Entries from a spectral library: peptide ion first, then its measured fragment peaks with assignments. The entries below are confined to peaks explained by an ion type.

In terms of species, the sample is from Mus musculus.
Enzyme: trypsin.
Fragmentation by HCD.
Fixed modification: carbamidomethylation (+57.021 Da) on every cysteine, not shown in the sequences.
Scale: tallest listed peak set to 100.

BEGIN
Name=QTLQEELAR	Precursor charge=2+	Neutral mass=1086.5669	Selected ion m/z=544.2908
101.071;34.0 a(1)
102.055;21.0 immonium E
158.092;15.1 y(1)-NH3
175.119;80.1 y(1)
202.119;10.9 a(2)
212.103;40.2 b(2)-H2O
213.087;13.1 b(2)-NH3
230.113;20.4 b(2)
246.155;25.8 y(2)
325.187;10.0 b(3)-H2O
326.171;9.8 b(3)-NH3
359.240;27.1 y(3)
364.189;15.6 y(6)-H2O++
488.283;36.5 y(4)
535.286;100.0 parent-H2O++
599.315;11.9 y(5)-H2O
617.326;70.5 y(5)
727.374;9.6 y(6)-H2O
728.355;33.6 y(6)-NH3
745.383;66.9 y(6)
858.467;64.3 y(7)
959.516;16.7 y(8)
END
Est. probability: 99%

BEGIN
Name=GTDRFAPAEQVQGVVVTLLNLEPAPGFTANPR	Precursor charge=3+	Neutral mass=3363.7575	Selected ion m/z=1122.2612
101.072;1.7 immonium Q
120.081;5.8 immonium F
169.097;3.2 internal-AP
186.087;1.6 internal-QG
200.140;2.7 internal-QV-CO
201.087;2.8 internal-AE
215.139;3.3 internal-TL
228.134;11.2 internal-QV
272.171;17.4 y(2)
285.156;3.4 internal-VQG
298.140;3.0 internal-PAE
341.218;2.2 internal-LLN
386.214;3.0 y(3)
426.198;8.6 internal-PAEQ
430.225;6.5 y(8)++
442.267;3.3 internal-TLLN
525.267;2.1 internal-PAEQV
558.298;7.1 y(5)
648.311;14.0 b(6)
650.818;2.3 b(12)++
653.325;2.5 internal-PAEQVQ
679.326;12.6 b(13)++
720.355;1.9 b(14)-NH3++
728.861;13.6 b(14)++
729.364;15.0 b(14)++ iso1
778.398;3.2 b(15)++
778.896;3.6 b(15)++ iso1
779.396;5.9 b(15)++ iso2
827.923;2.3 b(16)++
859.441;30.3 y(8)
869.457;3.1 b(17)-H2O++
930.481;2.1 y(9)
945.439;6.1 b(9)
1027.530;100.0 y(10)
1105.091;3.3 b(21)++
1105.599;8.5 b(21)++ iso1
1156.574;28.6 y(11)
1172.571;2.6 b(11)
1269.658;10.6 y(12)
1300.623;3.5 b(12)
1383.704;12.9 y(13)
1456.706;2.2 b(14)
1457.712;2.7 b(14) iso1
1496.777;6.5 y(14)
1654.851;2.7 b(16)
END
Est. probability: 99%

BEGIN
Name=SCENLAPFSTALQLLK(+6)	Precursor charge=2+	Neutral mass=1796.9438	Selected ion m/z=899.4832
102.056;9.6 immonium E
120.081;33.3 immonium F
133.043;31.2 immonium C(cam)
135.123;11.3 y(1)-H2O
153.133;8.7 y(1)
248.070;32.8 b(2)
266.217;9.5 y(2)
299.172;4.4 internal-NLA
316.166;4.8 internal-APF
339.167;8.5 internal-ENL-H2O
357.179;3.6 internal-ENL
377.113;14.1 b(3)
379.300;8.1 y(3)
404.125;3.7 internal-CEN
429.251;5.2 internal-LAPF
473.146;3.7 b(4)-H2O
474.130;5.0 b(4)-NH3
491.157;15.7 b(4)
504.248;5.1 internal-PFSTA
507.361;12.5 y(4)
576.245;12.0 a(5)
586.228;3.8 b(5)-H2O
587.215;4.1 b(5)-NH3
604.238;21.9 b(5)
617.330;8.3 internal-PFSTAL
620.446;4.0 y(5)
657.266;4.4 b(6)-H2O
675.276;8.9 b(6)
792.530;3.7 y(7)
879.556;7.9 y(8)
890.474;18.9 parent-H2O++
1123.681;100.0 y(10)
1194.721;33.9 y(11)
END
Est. probability: 99%

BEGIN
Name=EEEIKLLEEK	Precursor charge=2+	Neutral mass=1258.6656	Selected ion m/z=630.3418
102.055;29.8 a(1)
129.102;100.0 y(1)-H2O
130.086;36.2 y(1)-NH3
147.113;55.3 y(1)
199.180;3.5 internal-LL-CO
215.138;4.2 internal-EI-CO
227.175;3.3 internal-LL
231.097;37.8 a(2)
241.081;41.9 b(2)-H2O
242.186;7.8 internal-IK
243.134;9.0 internal-EI
258.145;36.4 y(2)-H2O
259.092;31.4 b(2)
276.155;32.3 y(2)
355.270;3.7 internal-IKL
370.124;17.3 b(3)-H2O
387.187;17.8 y(3)-H2O
388.135;27.9 b(3)
405.198;11.5 y(3)
436.775;3.2 y(7)++
483.208;8.7 b(4)-H2O
484.313;14.2 internal-EIKL
492.292;13.9 y(8)-H2O++
501.297;3.9 y(8)++
518.283;18.8 y(4)
556.813;12.2 y(9)-H2O++
565.818;3.6 y(9)++
613.354;10.0 y(5)-H2O
621.334;52.0 parent-H2O++
724.389;11.0 b(6)-H2O
741.450;3.2 y(6)-H2O
742.395;3.9 b(6)
759.460;42.8 y(6)
855.476;3.2 b(7)
872.547;18.9 y(7)
1001.588;17.8 y(8)
END
Est. probability: 99%